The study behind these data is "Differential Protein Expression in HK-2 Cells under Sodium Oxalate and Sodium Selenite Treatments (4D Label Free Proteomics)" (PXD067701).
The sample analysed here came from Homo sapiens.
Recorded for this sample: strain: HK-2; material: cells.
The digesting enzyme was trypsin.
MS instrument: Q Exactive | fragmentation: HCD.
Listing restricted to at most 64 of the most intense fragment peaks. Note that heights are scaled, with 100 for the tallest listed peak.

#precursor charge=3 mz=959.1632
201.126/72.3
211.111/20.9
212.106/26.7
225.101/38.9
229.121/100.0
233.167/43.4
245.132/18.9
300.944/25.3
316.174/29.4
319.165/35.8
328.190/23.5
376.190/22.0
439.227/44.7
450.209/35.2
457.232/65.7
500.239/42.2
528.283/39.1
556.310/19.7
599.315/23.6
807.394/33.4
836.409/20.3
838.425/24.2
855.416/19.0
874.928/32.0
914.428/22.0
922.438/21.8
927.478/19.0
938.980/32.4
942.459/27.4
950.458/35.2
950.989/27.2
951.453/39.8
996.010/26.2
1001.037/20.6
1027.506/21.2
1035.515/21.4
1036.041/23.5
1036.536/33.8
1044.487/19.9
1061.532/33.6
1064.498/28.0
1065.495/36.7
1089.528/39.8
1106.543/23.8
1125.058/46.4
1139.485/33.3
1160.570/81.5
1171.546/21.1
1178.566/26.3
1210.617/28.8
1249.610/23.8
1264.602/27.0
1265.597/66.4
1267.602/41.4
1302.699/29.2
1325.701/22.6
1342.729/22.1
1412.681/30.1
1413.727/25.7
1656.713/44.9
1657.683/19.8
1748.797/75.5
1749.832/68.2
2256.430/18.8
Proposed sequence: EVLDVAAGMIKPGVTTEEIDHAVHLAC(cam)
Match probability: 90%
PTMs: carbamidomethylation on C27 | Chemical formula: C124H203N33O41S2 | Monoisotopic mass: 2874.4256 Da | Precursor mass error: +14.7 ppm | Bonds covered: 11 of 26 | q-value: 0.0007 | Protein's organism: Homo sapiens | Observed mass: 2874.468 Da | Order taken from the database: E1-V2, G8-I10, P12-E18, H21-C27
Ion assignments:
y7	807.394
y8	922.438
y9	1035.515
y16	1748.797
y16++	874.928
y17++	938.980
y20++	1089.528
y21++	1125.058
y22++	1160.570
y24++	1267.602
b2	229.121
b4	457.232
b2-H2O	211.111
b4-H2O	439.227
a2	201.126
int(VLD)	328.190